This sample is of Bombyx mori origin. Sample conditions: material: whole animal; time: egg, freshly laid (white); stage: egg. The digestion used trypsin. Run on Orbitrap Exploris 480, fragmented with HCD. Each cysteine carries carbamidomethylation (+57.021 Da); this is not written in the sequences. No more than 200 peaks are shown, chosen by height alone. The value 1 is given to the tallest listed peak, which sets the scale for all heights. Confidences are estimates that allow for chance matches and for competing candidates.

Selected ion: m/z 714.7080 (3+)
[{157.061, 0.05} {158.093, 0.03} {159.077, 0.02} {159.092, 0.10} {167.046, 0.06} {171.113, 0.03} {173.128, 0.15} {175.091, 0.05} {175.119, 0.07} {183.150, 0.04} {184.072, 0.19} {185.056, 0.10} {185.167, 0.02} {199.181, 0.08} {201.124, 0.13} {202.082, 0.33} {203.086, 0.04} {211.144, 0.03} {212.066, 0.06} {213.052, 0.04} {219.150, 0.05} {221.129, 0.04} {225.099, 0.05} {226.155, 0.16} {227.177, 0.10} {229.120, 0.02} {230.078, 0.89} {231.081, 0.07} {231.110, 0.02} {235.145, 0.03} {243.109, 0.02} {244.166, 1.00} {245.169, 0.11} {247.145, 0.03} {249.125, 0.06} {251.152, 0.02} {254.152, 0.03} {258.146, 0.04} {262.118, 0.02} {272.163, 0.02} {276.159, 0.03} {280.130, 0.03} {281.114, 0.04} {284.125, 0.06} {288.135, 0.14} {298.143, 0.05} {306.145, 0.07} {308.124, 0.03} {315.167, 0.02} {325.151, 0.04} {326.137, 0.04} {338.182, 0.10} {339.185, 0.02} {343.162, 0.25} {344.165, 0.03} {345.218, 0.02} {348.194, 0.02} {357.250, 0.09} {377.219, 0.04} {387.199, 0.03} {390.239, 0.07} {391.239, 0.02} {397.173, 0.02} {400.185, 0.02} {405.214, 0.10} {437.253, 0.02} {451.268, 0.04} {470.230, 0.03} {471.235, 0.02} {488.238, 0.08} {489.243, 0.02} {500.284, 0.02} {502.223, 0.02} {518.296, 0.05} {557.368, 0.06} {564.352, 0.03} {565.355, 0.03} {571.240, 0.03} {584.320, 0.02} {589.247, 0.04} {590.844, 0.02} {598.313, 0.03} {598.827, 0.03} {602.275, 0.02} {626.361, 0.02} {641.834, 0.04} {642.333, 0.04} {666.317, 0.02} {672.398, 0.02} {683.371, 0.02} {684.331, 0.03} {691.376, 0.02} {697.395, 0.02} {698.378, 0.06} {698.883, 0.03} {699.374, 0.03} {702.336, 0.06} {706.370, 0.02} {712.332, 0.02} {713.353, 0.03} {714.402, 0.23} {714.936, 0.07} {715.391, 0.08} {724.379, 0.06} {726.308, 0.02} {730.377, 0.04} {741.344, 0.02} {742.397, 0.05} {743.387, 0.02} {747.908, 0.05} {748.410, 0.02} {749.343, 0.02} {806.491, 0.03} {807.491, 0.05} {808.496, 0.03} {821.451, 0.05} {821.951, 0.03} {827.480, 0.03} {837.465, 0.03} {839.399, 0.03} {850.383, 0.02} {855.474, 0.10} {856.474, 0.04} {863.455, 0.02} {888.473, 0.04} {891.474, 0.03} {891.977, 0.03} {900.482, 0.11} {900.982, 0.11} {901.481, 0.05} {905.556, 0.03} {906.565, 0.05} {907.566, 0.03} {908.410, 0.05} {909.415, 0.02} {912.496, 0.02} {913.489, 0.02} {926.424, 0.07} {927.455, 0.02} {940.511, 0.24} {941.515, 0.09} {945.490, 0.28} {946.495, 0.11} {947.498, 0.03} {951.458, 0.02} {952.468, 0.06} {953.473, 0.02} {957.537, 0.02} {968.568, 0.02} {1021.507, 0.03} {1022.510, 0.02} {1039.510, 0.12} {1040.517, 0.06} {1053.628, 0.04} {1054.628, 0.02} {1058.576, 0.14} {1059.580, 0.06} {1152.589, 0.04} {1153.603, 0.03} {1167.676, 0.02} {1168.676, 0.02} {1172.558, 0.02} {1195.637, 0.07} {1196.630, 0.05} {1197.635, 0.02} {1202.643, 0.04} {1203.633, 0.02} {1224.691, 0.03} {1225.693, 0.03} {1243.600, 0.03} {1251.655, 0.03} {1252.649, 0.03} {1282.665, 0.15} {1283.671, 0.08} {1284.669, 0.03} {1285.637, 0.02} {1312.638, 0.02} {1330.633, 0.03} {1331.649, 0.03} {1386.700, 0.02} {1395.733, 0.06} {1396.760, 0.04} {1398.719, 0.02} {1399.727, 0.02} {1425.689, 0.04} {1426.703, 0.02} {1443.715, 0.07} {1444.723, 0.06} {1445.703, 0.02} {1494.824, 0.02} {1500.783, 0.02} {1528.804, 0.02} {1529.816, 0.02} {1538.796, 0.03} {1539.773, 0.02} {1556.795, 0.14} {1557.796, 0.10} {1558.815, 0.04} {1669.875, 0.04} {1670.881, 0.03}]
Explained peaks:
y2 244.166
y3 357.250
y5 557.368
y6 672.398
y8 888.473
y9 945.490
y10 1058.576
y11 1195.637
y11²⁺ 598.313
y12 1282.665
y12²⁺ 641.834
y13²⁺ 698.378
y14 1494.824
y14²⁺ 747.908
y15²⁺ 821.451
y17²⁺ 900.482
b2 230.078
b3 343.162
b4 400.185
y2-H2O 226.155
y16-NH3²⁺ 863.455
y17-H2O²⁺ 891.474
b2-H2O 212.066
b2-NH3 213.052
b3-H2O 325.151
b3-NH3 326.137
a2 202.082
a3 315.167
internal GT 159.077
internal IG 171.113
internal IS-CO 173.128
internal LP-CO 183.150
internal LL-CO 199.181
internal IS 201.124
internal LP 211.144
internal FV-CO 219.150
internal TF-CO 221.129
internal SH 225.099
internal LL 227.177
internal DI 229.120
internal FV 247.145
internal TF 249.125
internal HI 251.152
internal IGT-H2O 254.152
internal IGS 258.146
internal IGT 272.163
internal GTF-H2O 288.135
internal GTF 306.145
internal ISH 338.182
internal TFV 348.194
internal GTFV 405.214
internal VISH 437.253
internal ISHI 451.268
a2 iso1 203.086
b2 iso1 231.081
y2 iso1 245.169
internal ISH iso1 339.185
b3 iso1 344.165
y12²⁺ iso1 642.333
y13²⁺ iso1 698.883
y14²⁺ iso1 748.410
y15²⁺ iso1 821.951
y17-H2O²⁺ iso1 891.977
y17²⁺ iso1 900.982
y17²⁺ iso2 901.481
y9 iso1 946.495
y9 iso2 947.498
y10 iso1 1059.580
y11 iso1 1196.630
y11 iso2 1197.635
y12 iso1 1283.671
y12 iso2 1284.669
First choice: NDIGTFVISHIGSEDSLLPK (99%)
Modifications: none
Monoisotopic mass: 2141.1004 Da
Precursor error: +0.8 ppm
Bonds covered: 15 of 19
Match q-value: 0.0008
Precursor neutral mass: 2141.102 Da
Peptide ends: one end was not made by the enzyme